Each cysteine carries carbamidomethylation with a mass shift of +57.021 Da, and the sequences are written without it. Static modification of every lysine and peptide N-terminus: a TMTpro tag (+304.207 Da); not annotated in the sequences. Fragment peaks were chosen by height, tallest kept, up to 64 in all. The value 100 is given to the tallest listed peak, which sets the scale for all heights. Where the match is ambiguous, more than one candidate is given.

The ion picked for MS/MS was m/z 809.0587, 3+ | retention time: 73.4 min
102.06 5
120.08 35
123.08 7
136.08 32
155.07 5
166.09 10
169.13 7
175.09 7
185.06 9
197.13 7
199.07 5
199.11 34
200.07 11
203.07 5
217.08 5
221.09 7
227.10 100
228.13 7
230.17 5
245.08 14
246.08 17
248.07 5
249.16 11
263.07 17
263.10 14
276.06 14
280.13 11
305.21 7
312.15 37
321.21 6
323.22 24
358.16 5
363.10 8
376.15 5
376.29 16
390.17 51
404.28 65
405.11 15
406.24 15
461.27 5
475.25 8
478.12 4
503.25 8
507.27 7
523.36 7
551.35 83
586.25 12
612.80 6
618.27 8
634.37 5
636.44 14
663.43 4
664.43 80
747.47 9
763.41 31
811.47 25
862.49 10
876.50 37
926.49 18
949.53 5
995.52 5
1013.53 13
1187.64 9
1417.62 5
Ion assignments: 102.06 [immonium E] | 120.08 [immonium F] | 136.08 [immonium Y] | 166.09 [y1] | 185.06 [int. DS-H2O] | 199.11 [int. PE-CO] | 203.07 [int. DS] | 217.08 [int. DE-CO] | 227.10 [int. PE] | 228.13 [int. LN] | 245.08 [int. DE] | 248.07 [int. SC] | 263.07 [int. M(ox)D] | 263.10 [y2-NH3] | 276.06 [int. CD] | 280.13 [y2] | 305.21 [whole tag] | 358.16 [int. DEL] | 363.10 [int. DSC] | 376.15 [int. IM(ox)D] | 376.29 [a1] | 390.17 [int. PEY] | 404.28 [b1] | 405.11 [int. CDE] | 478.12 [int. DSCD] | 503.25 [int. IPEY] | 523.36 [a2] | 551.35 [b2] | 636.44 [a3] | 664.43 [b3] | 747.47 [b4-CH4SO] | 811.47 [b4] | 862.49 [b5-CH4SO] | 926.49 [b5] | 949.53 [b6-CH4SO] | 995.52 [b6-H2O] | 1013.53 [b6] | 1417.62 [b9]
Shortlist:
#1 VFIM(ox)DSCDELIPEYLNF (prob. 99%)
PTMs: oxidation on M4; Molecular formula: C104[13C]7H166N20[15N]2O34S2; Precursor mass error: -0.5 ppm; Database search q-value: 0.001; Measured neutral mass: 2424.154 Da; Residues the ladder does not order: C7-E9, L10-L15

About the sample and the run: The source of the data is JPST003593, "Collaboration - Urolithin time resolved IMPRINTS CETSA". Species of origin: Homo sapiens. The peptides come from proteins digested with trypsin. Instrument: Q Exactive, HCD.